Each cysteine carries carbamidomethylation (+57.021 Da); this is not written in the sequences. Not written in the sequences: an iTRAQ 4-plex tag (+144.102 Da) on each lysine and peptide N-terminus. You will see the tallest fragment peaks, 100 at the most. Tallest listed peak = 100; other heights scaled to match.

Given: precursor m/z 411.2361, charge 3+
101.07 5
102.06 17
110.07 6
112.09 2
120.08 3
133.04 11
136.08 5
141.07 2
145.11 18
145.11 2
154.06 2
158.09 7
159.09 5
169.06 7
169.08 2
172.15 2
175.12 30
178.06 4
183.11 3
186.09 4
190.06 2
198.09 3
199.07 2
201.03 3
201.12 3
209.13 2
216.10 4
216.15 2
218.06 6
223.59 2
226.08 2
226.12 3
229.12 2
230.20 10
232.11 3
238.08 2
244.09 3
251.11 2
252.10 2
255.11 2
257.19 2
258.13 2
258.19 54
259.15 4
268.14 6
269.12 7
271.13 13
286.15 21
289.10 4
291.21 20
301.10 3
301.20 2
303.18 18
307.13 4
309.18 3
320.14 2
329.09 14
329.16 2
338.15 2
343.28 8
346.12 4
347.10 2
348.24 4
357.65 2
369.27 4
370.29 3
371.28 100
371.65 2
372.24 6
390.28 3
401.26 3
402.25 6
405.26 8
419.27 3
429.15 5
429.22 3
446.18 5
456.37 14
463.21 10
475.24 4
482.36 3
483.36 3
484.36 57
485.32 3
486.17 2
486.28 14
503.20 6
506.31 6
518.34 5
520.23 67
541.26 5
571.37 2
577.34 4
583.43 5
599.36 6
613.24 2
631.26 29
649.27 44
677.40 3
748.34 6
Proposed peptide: LIIVEGCQR
Confidence in the match: near certain, 99%
Alternative assignments: nothing close
Modifications: only the fixed ones
Chemical formula: C50[13C]3H94N15[15N]O15S
Theoretical neutral mass: 1230.6876 Da
Precursor error: -0.9 ppm
Intensity explained: 69%
Bond coverage: 8 of 8
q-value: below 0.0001
Precursor neutral mass: 1230.686 Da
Residues whose order the peaks leave open: none
Ions assigned: 101.07 (imm Q); 102.06 (imm E); 112.09 (imm R-NH3); 133.04 (imm C(cam)); 145.11 (whole tag); 158.09 (y1-NH3); 175.12 (y1); 190.06 (internal GC-CO); 201.12 (internal VE-CO); 218.06 (internal GC); 223.59 (y3-NH3++); 229.12 (internal VE); 230.20 (a1); 232.11 (y3++); 258.19 (b1); 286.15 (y2-NH3); 289.10 (internal CQ); 303.18 (y2); 329.09 (internal EGC-H2O); 343.28 (a2); 346.12 (internal GCQ); 347.10 (internal EGC); 371.28 (b2); 446.18 (y3-NH3); 456.37 (a3); 463.21 (y3); 484.36 (b3); 503.20 (y4-NH3); 520.23 (y4); 583.43 (b4); 631.26 (y5-H2O); 649.27 (y5); 748.34 (y6)

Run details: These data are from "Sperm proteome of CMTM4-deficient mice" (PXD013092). The material is from Mus musculus. Pooled sperm proteins reduced with DTT, alkylated with iodoacetamide, trypsin digested overnight, iTRAQ labelled; analysed on a Q Exactive. Sample conditions: material: sperm; itraq mix: Cmtm4 knockout and wild type. Cleaved with trypsin. The mass spectrometer used for acquisition was Q Exactive.